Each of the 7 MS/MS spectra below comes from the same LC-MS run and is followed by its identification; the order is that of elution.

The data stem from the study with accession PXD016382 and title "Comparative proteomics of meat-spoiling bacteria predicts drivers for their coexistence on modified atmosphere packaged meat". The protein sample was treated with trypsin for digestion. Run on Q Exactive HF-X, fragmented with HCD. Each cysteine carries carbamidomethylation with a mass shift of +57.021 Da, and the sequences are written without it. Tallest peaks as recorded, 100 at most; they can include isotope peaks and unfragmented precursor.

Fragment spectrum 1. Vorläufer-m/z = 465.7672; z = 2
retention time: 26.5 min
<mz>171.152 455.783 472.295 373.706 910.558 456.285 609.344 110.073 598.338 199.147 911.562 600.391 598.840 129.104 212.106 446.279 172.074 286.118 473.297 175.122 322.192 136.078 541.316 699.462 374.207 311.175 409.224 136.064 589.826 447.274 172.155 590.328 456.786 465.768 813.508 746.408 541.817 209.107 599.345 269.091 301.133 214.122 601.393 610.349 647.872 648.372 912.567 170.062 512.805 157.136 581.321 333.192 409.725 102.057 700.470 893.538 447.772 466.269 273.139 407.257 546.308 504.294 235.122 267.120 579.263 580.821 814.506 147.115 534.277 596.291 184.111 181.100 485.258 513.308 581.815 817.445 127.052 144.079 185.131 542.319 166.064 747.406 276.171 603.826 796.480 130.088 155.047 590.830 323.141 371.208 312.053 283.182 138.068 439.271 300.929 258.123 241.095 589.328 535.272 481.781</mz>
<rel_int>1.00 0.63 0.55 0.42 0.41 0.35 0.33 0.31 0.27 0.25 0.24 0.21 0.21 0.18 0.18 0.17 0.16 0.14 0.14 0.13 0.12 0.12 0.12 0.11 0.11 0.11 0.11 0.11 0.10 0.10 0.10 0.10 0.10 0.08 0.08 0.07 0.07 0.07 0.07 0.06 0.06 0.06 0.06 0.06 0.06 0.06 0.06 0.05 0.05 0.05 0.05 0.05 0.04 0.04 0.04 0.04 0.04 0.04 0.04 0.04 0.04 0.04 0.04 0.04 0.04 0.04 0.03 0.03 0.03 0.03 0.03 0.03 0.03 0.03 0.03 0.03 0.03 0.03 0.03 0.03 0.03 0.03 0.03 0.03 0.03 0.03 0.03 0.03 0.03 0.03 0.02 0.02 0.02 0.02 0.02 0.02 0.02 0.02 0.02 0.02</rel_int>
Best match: IAHYIASR (99%)
Precursor error: +12.4 ppm
Protein: Potassium uptake protein (ktrC, A0A1D2LBG0)
Ion assignments:
110.07: immonium H
136.08: immonium Y
157.14: a2
175.12: y1
185.13: b2
322.19: b3
333.19: y3
373.71: y6^2
374.21: y6^2 iso1
409.22: y7^2
409.73: y7^2 iso1
446.28: y4
465.77: parent^2
466.27: parent^2 iso1
485.26: b4
598.34: b5
599.35: b5 iso1
609.34: y5
610.35: y5 iso1
746.41: y6
747.41: y6 iso1
817.45: y7
Probably mixed in: VVNGNPNVKPVTR (3+, m/z 465.27): b2 199.15, y2 276.17, y4 472.30, y5 600.39, y6 699.46, y7 813.51, y8 910.56

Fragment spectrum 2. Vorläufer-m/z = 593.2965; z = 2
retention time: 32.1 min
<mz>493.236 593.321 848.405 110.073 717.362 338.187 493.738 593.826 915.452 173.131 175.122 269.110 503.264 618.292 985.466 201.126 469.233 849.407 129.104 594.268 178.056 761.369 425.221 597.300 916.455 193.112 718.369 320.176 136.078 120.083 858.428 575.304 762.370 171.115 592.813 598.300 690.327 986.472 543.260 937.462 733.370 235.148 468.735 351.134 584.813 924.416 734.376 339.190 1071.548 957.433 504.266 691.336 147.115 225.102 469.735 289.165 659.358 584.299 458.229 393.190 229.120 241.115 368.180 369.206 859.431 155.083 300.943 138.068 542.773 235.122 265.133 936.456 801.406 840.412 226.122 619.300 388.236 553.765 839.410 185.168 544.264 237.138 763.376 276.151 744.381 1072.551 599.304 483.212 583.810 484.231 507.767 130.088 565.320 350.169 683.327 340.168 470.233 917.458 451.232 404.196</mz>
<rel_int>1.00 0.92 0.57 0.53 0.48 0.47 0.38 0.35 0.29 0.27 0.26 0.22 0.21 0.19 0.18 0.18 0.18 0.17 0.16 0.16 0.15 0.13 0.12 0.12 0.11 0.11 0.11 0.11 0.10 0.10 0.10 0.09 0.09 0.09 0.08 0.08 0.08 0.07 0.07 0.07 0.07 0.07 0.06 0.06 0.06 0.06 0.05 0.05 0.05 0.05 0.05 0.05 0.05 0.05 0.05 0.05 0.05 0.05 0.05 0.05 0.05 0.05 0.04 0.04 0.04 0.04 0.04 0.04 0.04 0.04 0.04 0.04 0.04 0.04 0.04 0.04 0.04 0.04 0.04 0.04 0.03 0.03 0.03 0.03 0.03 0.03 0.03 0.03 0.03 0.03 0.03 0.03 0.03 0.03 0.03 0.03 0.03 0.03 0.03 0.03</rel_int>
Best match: TVHMVDVNDR (99%)
Precursor error: +14.9 ppm
Ion assignments:
110.07: immonium H
173.13: a2
175.12: y1
201.13: b2
237.14: internal-VH
241.12: internal-HM-28
269.11: internal-HM
320.18: b3-18
338.19: b3
339.19: b3 iso1
368.18: internal-VHM
404.20: y3
469.23: b4
470.23: b4 iso1
483.21: internal-HMVD
484.23: y8-18^2
493.24: y8^2
493.74: y8^2 iso1
503.26: y4
504.27: y4 iso1
542.77: y9^2
618.29: y5
619.30: y5 iso1
683.33: b6
717.36: y6
718.37: y6 iso1
848.41: y7
849.41: y7 iso1
985.47: y8
986.47: y8 iso1

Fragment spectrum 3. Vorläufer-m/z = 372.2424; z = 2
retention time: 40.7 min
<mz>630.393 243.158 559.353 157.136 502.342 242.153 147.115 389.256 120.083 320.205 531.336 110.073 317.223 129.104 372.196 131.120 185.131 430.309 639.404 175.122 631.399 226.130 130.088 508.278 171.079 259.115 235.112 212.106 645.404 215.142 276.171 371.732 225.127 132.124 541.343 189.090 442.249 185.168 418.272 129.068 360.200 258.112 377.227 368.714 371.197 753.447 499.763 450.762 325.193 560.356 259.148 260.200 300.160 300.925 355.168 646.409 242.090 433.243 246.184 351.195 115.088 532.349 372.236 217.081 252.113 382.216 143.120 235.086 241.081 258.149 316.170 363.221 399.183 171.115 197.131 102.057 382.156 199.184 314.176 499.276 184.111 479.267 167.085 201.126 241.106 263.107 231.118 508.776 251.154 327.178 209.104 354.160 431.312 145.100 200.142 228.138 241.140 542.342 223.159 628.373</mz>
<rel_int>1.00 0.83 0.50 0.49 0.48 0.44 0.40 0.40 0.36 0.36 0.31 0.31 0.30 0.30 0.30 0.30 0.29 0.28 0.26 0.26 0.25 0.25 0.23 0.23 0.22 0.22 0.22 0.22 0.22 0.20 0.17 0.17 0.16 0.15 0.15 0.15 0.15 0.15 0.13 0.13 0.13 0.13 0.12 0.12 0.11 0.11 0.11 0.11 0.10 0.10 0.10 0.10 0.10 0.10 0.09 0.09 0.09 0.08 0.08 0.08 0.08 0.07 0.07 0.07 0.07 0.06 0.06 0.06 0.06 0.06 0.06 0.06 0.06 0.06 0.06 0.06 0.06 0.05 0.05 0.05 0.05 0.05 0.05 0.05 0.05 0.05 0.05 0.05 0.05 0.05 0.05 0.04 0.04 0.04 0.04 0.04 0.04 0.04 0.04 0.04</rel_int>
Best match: LAELGLK (99%)
Precursor error: +15.3 ppm
Ion assignments:
102.06: immonium E
129.10: y1-18
130.09: y1-17
147.12: y1
157.14: a2
185.13: b2
260.20: y2
300.16: internal-ELG
314.18: b3
317.22: y3
371.20: internal-AELG
430.31: y4
431.31: y4 iso1
541.34: y5-18
542.34: y5-18 iso1
559.35: y5
560.36: y5 iso1
630.39: y6
631.40: y6 iso1

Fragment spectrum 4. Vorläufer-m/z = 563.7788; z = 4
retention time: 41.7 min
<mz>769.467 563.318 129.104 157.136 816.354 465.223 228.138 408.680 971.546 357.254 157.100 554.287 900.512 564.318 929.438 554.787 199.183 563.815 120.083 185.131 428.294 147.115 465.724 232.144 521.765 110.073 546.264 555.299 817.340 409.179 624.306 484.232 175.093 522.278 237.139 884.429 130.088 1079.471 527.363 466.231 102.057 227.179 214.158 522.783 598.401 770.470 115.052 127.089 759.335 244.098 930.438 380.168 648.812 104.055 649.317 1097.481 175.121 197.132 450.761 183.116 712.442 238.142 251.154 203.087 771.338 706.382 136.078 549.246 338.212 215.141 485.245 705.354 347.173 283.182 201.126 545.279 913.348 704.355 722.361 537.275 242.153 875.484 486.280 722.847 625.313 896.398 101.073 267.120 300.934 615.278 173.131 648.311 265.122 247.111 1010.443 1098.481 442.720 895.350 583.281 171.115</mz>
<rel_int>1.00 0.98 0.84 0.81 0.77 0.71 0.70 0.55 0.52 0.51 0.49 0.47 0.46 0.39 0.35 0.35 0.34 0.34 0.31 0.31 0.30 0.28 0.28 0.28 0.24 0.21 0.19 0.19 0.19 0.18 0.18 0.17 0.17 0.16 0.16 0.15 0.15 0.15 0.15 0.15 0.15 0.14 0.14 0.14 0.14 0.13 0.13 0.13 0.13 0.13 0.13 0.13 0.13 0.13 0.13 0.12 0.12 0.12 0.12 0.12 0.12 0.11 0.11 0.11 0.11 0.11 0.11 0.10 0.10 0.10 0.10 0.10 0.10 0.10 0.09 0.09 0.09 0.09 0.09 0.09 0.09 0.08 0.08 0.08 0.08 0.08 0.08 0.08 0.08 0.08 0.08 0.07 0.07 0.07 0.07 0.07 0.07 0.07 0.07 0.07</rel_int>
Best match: AIVAHCEDNSLILGGSMHDGR (99%)
Precursor error: +17.2 ppm
Protein: Dihydroorotase (pyrC, A0A1D2LDK1)
Ion assignments:
102.06: immonium E
104.06: immonium M
110.07: immonium H
157.14: a2
175.12: y1
185.13: b2
232.14: y2
347.17: y3
380.17: y7^2
408.68: y8^2
409.18: y8^2 iso1
465.22: y9^2
465.72: y9^2 iso1
484.23: y4
521.77: y10^2
549.25: b10^2
615.28: y5
759.34: y7
816.35: y8
896.40: b8
929.44: y9
930.44: y9 iso1
1010.44: b9
1079.47: b10-18
1097.48: b10
1098.48: b10 iso1
Probably mixed in: GVAMGNAVAPLK (2+, m/z 564.32): y1 147.12, b2 157.10, b3 228.14, y3 357.25, y4 428.29, y5 527.36, y6 598.40, y7 712.44, y8 769.47, y9 900.51, y10 971.55

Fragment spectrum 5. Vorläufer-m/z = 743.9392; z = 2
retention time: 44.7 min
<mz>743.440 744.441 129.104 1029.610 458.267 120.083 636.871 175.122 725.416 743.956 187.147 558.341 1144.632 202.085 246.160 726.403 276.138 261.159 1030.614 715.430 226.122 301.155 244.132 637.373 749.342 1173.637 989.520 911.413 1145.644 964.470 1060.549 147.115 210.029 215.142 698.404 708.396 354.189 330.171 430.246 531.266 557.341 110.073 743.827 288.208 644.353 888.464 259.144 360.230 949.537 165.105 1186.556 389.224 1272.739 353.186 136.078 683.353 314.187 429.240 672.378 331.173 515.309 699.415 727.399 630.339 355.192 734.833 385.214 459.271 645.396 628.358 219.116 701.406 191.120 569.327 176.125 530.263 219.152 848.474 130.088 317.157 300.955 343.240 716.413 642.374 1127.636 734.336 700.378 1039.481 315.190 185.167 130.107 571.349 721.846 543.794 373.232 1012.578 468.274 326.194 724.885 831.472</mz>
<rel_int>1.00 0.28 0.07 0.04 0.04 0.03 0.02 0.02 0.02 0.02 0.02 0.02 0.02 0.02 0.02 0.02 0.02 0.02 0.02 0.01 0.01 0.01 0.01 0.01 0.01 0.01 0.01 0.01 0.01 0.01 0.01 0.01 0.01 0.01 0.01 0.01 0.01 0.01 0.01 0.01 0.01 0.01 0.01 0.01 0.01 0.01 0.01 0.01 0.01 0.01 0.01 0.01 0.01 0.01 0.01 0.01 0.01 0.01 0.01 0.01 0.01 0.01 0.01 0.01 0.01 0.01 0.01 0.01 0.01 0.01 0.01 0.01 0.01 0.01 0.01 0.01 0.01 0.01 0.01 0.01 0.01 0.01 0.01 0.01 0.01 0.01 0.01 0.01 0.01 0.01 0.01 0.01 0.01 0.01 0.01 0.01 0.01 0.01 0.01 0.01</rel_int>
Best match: TLKDPSSITALVNK (99%)
Precursor error: +15.9 ppm
Ion assignments:
129.10: y1-18
130.09: y1-17
130.11: y1-18 iso1
147.12: y1
187.15: a2
215.14: b2
244.13: y2-17
261.16: y2
343.24: b3
360.23: y3
385.21: internal-PSSI
458.27: b4
459.27: b4 iso1
515.31: y10^2
628.36: y12-17^2
636.87: y12^2
637.37: y12^2 iso1
645.40: y6
1012.58: y10-17
1029.61: y10
1030.61: y10 iso1
1127.64: b11
1144.63: y11
1145.64: y11 iso1
1272.74: y12

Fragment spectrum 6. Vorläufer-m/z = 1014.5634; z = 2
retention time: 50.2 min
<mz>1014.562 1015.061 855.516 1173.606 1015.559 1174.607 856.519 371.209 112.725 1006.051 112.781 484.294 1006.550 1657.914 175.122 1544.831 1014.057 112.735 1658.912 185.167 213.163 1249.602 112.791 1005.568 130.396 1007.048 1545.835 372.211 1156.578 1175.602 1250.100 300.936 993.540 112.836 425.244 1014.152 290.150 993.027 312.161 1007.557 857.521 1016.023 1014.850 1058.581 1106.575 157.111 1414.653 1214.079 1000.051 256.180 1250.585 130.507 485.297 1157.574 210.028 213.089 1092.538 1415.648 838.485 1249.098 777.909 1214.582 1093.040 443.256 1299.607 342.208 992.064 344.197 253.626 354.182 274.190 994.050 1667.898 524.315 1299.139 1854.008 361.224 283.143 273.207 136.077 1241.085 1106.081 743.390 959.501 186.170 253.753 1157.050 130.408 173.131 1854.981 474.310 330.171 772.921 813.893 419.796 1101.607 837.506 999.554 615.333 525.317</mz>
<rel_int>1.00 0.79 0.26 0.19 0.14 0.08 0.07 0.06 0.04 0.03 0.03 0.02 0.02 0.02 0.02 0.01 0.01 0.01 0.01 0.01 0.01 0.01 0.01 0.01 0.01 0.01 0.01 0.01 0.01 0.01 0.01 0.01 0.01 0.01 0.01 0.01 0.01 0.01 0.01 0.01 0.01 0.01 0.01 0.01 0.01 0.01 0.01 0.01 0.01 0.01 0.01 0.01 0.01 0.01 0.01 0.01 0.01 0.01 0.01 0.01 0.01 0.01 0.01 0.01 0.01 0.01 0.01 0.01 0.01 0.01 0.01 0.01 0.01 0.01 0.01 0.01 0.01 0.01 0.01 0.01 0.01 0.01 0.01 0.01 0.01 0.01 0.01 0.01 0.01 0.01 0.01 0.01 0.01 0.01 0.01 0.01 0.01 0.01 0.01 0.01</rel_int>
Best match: RVDIPSYQVDPGQVISVR (90%)
Precursor error: +15.9 ppm
Protein: Small ribosomal subunit protein uS4 (rpsD, A0A1D2KMZ7)
Ion assignments:
136.08: immonium Y
157.11: y1-18
175.12: y1
185.17: internal-VI-28
186.17: internal-VI-28 iso1
213.09: internal-DP
213.16: internal-VI
256.18: b2
274.19: y2
283.14: internal-PGQ
312.16: internal-VDP
344.20: y3-17
354.18: b3-17
361.22: y3
371.21: b3
372.21: b3 iso1
425.24: internal-VDIP
474.31: y4
484.29: b4
485.30: b4 iso1
772.92: y14^2
777.91: b14^2
837.51: y8-18
838.49: y8-17
855.52: y8
856.52: y8 iso1
857.52: y8 iso2
959.50: b8
1006.05: parent-17^2
1006.55: parent-17^2 iso1
1007.05: parent-17^2 iso2
1007.56: parent-17^2 iso3
1014.56: parent^2
1015.06: parent^2 iso1
1015.56: parent^2 iso2
1058.58: b9
1156.58: b10-17
1157.57: b10-17 iso1
1173.61: b10
1174.61: b10 iso1
1175.60: b10 iso2
1544.83: y14
1545.84: y14 iso1
1657.91: y15
1658.91: y15 iso1
1667.90: b15
1854.01: b17
1854.98: y17-17

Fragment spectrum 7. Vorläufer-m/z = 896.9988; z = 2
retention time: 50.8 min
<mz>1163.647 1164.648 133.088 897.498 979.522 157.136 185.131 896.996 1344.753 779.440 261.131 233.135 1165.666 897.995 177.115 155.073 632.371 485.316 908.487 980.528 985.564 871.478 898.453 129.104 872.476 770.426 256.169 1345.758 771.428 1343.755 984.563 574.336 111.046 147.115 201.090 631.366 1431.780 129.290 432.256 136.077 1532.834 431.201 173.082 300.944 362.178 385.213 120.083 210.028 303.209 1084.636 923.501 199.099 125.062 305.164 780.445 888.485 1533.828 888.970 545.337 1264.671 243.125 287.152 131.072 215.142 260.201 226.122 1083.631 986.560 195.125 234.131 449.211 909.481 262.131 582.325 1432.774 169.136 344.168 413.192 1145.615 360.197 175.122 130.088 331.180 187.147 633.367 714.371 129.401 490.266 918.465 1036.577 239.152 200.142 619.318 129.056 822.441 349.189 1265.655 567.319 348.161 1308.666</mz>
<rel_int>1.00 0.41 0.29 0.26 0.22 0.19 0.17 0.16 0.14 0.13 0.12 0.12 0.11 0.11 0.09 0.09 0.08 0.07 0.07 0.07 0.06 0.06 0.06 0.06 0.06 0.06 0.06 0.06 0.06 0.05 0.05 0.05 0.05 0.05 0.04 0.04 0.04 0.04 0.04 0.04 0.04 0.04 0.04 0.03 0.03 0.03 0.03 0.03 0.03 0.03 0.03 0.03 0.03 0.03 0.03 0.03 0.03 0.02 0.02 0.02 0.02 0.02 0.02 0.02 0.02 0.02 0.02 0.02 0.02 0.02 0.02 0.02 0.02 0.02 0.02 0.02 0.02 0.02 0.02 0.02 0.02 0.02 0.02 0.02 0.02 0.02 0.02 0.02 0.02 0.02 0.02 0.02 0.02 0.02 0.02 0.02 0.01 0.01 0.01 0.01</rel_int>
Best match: KTLWNNLTSSYPQLK (90%)
Precursor error: +17.3 ppm
Ion assignments:
129.10: y1-18
130.09: y1-17
136.08: immonium Y
147.12: y1
260.20: y2
485.32: y4
631.37: y5-17
822.44: y7
888.49: parent-17^2
897.00: parent^2
897.50: parent^2 iso1
898.00: parent^2 iso2
923.50: y8
1036.58: y9
1145.62: b10
1264.67: y11
1308.67: b11